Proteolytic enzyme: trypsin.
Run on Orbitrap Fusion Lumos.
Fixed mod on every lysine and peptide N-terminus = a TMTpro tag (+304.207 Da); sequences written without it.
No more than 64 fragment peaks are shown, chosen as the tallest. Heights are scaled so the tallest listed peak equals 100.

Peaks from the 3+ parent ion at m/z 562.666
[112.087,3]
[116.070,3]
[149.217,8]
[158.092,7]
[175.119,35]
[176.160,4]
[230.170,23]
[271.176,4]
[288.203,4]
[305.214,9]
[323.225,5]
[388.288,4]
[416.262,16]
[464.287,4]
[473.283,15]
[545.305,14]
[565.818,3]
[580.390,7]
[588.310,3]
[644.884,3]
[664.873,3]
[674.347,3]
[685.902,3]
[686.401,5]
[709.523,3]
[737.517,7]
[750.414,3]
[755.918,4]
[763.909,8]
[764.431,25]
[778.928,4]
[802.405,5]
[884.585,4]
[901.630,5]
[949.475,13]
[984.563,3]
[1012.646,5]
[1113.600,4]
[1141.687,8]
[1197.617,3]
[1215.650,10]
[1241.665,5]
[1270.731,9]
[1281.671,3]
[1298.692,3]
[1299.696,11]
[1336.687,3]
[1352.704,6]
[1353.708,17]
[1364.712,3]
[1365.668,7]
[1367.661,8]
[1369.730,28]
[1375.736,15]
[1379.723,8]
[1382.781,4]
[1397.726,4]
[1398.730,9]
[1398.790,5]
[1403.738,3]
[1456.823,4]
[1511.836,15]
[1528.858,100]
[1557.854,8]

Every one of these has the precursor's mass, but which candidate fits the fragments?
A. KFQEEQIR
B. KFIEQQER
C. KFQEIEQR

Option A. A count of matched b and y ions gives 13 for A, 5 for B and 9 for C.

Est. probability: 99%
Peak annotations: {"imm. R-NH3": 112.087, "y1-NH3": 158.092, "y1": 175.119, "y2-NH3": 271.176, "y2": 288.203, "intact tag": 305.214, "y3": 416.262, "y4": 545.305, "y5": 674.347, "a1": 709.523, "b1": 737.517, "y6": 802.405, "b2": 884.585, "y7": 949.475, "b3": 1012.646, "b4": 1141.687, "b5": 1270.731, "b6": 1398.790}